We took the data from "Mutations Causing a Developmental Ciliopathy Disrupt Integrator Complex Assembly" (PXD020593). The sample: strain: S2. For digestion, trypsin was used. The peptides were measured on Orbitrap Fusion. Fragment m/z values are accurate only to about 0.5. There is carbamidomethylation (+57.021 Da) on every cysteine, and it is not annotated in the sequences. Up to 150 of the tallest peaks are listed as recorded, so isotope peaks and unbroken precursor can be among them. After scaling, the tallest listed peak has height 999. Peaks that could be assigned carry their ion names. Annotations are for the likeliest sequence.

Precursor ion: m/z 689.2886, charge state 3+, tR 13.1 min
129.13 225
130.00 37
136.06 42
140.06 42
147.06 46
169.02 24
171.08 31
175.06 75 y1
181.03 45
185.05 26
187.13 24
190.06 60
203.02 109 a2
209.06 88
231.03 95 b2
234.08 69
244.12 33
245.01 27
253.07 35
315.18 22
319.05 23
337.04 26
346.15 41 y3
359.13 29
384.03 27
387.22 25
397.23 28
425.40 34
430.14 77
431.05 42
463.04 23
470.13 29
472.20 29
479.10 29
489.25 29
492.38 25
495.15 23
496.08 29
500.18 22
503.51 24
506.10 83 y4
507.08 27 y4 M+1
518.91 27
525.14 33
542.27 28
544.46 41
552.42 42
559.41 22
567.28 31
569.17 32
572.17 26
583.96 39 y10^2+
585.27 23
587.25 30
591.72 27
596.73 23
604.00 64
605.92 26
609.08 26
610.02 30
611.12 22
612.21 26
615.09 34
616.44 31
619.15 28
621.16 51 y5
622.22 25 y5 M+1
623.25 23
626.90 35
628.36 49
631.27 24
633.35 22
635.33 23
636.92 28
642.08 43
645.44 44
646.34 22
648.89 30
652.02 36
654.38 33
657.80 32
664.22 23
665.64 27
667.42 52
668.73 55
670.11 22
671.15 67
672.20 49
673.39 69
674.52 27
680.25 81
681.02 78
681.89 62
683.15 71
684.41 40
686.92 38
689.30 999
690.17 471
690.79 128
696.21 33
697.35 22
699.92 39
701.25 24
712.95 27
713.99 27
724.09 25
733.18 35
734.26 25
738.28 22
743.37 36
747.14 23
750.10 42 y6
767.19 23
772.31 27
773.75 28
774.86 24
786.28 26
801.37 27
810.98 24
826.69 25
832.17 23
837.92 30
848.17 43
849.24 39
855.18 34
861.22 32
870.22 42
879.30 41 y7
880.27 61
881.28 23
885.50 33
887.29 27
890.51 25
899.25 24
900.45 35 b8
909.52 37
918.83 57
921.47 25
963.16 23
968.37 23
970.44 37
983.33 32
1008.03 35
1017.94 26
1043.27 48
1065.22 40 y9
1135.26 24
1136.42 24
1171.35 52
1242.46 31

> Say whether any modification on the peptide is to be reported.
None to report.

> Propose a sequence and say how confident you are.
TEGQFHVTTGEEEDCGNR
Est. probability: 99%

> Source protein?
Anillin (scra, Q9V4P1, Drosophila melanogaster), residues 177 to 194.

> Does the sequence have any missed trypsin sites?
No.